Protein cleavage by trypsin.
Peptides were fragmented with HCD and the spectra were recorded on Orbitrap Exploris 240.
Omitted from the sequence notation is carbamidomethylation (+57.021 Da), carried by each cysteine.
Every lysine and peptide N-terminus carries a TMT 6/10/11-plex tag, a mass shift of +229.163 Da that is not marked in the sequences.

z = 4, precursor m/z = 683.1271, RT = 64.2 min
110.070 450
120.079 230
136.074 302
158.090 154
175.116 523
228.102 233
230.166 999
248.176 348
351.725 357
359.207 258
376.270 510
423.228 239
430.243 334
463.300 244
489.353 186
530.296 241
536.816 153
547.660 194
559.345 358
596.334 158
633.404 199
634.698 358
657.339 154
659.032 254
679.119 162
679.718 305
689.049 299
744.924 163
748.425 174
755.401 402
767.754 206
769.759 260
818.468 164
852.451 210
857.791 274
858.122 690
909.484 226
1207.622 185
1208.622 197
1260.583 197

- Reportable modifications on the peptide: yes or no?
  No, nothing to report.

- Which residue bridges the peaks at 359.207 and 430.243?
  Measured gap 71.036 versus residue mass 71.037: a match to alanine (A).

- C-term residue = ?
  Arginine, symbol R.

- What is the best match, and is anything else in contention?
  EAPIDKKGNFNYIEFTR
Match probability: 99%

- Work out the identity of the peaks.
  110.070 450 ?
120.079 230 F immonium
136.074 302 Y immonium
158.090 154 y1-NH3
175.116 523 y1
228.102 233 ?
230.166 999 whole tag
248.176 348 ?
351.725 357 ?
359.207 258 b1
376.270 510 ?
423.228 239 y3
430.243 334 b2
463.300 244 ?
489.353 186 ?
530.296 241 ?
536.816 153 ?
547.660 194 b9+++
559.345 358 ?
596.334 158 ?
633.404 199 ?
634.698 358 b11+++
657.339 154 ?
659.032 254 y12+++
679.119 162 ?
679.718 305 ?
689.049 299 b12+++
744.924 163 ?
748.425 174 ?
755.401 402 b5
767.754 206 ?
769.759 260 b14+++
818.468 164 ?
852.451 210 ?
857.791 274 ?
858.122 690 ?
909.484 226 ?
1207.622 185 ?
1208.622 197 ?
1260.583 197 y10

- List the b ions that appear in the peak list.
  b1, b2, b5, b9, b11, b12 and b14.

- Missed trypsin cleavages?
  2, after K6 and K7.

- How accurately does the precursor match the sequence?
  The calculated value is m/z 683.1362, and the resulting error is -13.3 ppm.

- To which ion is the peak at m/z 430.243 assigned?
  m/z 430.243 is labelled b2, which refers to the first 2 residues (EA), charge 1+.